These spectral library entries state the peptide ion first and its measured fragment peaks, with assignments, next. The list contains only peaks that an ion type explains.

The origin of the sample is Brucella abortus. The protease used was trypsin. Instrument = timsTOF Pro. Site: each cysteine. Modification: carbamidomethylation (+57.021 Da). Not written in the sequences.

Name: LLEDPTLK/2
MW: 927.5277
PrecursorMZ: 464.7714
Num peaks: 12
199.184 5 a2
215.140 3 internal TL
260.198 4 y2
356.222 3 b3
358.162 7 internal LED
440.284 3 y4-H2O
458.298 63 y4
573.325 5 y5
669.344 3 b6
684.353 21 y6-H2O
702.366 100 y6
815.448 39 y7
Reliability: confident

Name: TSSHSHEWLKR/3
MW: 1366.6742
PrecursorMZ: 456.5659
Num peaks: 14
286.193 29 y2-NH3
301.694 51 y4++
312.130 28 internal SSH
366.217 49 y5++
537.789 37 y8-H2O++
538.289 38 y8-H2O++ 13C
546.794 42 y8++
581.307 43 y9-H2O++
581.811 44 y9-H2O++ 13C
590.303 62 y9++
602.379 100 y4
637.270 30 b6
731.425 59 y5
868.475 30 y6
Reliability: confident

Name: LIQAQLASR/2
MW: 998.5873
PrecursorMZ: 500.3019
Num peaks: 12
262.155 8 y2
355.232 7 b3
400.218 6 internal QLAS
441.246 7 internal IQAQ
446.276 23 y4
557.309 6 y5-NH3
574.326 29 y5
645.369 100 y6
755.421 5 y7-H2O
756.401 33 y7-NH3
773.428 69 y7
886.513 9 y8
Reliability: confident